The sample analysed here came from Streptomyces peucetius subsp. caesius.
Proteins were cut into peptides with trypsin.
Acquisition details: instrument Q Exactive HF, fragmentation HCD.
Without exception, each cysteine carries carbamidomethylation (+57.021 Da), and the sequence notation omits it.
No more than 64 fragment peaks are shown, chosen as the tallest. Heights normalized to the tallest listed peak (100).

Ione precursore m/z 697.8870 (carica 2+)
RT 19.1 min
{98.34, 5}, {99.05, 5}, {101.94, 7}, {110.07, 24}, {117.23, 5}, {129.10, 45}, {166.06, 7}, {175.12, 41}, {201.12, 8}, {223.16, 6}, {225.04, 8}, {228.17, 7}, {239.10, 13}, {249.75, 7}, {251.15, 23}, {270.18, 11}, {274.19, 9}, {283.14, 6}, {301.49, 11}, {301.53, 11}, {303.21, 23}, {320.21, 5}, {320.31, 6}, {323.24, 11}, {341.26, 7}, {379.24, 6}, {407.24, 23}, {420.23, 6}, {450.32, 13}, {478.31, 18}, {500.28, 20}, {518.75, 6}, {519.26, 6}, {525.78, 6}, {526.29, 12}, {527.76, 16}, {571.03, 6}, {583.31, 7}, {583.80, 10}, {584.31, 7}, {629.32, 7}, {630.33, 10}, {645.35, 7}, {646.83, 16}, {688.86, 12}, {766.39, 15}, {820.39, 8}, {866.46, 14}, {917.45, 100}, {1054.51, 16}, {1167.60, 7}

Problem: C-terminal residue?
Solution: It is arginine (R).

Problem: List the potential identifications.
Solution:
1. VKIHPQEMEKR (99%)

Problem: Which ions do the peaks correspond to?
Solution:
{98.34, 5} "?", {99.05, 5} "?", {101.94, 7} "?", {110.07, 24} "imm(H)", {117.23, 5} "?", {129.10, 45} "?", {166.06, 7} "?", {175.12, 41} "y1", {201.12, 8} "?", {223.16, 6} "int IH-28", {225.04, 8} "?", {228.17, 7} "b2", {239.10, 13} "?", {249.75, 7} "?", {251.15, 23} "int IH", {270.18, 11} "?", {274.19, 9} "?", {283.14, 6} "?", {301.49, 11} "?", {301.53, 11} "?", {303.21, 23} "y2", {320.21, 5} "?", {320.31, 6} "?", {323.24, 11} "b3-18", {341.26, 7} "b3", {379.24, 6} "int KIH", {407.24, 23} "?", {420.23, 6} "?", {450.32, 13} "a4", {478.31, 18} "b4", {500.28, 20} "?", {518.75, 6} "y8-18^2+", {519.26, 6} "y8-18^2+ 13C", {525.78, 6} "?", {526.29, 12} "?", {527.76, 16} "y8^2+", {571.03, 6} "?", {583.31, 7} "?", {583.80, 10} "?", {584.31, 7} "y9^2+", {629.32, 7} "?", {630.33, 10} "?", {645.35, 7} "?", {646.83, 16} "?", {688.86, 12} "?", {766.39, 15} "?", {820.39, 8} "y6", {866.46, 14} "?", {917.45, 100} "y7", {1054.51, 16} "y8", {1167.60, 7} "y9"

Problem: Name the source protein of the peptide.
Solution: Valine--tRNA ligase (valS, A0ABY6I816), residues 389 to 399.

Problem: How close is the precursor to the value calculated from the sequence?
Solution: Computed m/z 697.8823, giving +6.8 ppm error.

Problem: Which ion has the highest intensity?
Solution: The ion at m/z 917.45 is y7, corresponding to the last 7 residues (PQEMEKR), charge 1+.

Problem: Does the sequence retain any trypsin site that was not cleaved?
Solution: 2 left uncut: after K2 and K10.